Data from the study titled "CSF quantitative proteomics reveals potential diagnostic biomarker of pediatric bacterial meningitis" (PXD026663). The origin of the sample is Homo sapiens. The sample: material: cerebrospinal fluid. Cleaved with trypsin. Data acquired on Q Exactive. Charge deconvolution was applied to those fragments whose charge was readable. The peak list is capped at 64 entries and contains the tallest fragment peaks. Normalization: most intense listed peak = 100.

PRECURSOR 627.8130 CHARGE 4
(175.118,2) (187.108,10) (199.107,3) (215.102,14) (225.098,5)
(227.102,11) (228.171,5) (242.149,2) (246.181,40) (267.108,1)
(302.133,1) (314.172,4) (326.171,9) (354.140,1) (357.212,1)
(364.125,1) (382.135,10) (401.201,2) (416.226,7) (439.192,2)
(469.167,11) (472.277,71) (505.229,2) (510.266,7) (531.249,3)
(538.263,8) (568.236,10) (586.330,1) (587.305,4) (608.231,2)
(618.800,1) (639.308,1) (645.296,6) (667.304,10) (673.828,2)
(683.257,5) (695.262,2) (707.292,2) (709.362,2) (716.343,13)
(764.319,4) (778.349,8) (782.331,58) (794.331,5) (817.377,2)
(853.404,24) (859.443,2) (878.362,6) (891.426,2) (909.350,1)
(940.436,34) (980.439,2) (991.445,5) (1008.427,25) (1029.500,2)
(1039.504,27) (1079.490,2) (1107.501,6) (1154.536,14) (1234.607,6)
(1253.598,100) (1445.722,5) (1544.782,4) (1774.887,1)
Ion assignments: 175.12 (y1), 416.23 (y4), 531.25 (y5), 645.30 (y6), 716.34 (y7), 817.38 (y8), 242.15 (b2), 673.83 (b12 2+), 1445.72 (b13), 1544.78 (b14), 1774.89 (b16-H2O)
Matches:
#1 [+57.0215]-ALGISPFHEHAEVVFTANDSGPR (very low)
#2 ALGISPFHEH[+57.0215]AEVVFTANDSGPR (very low)
#3 ALGISPFH[+57.0215]EHAEVVFTANDSGPR (very low)
The doubt is over which residue is modified.
Measured neutral mass: 2507.223 Da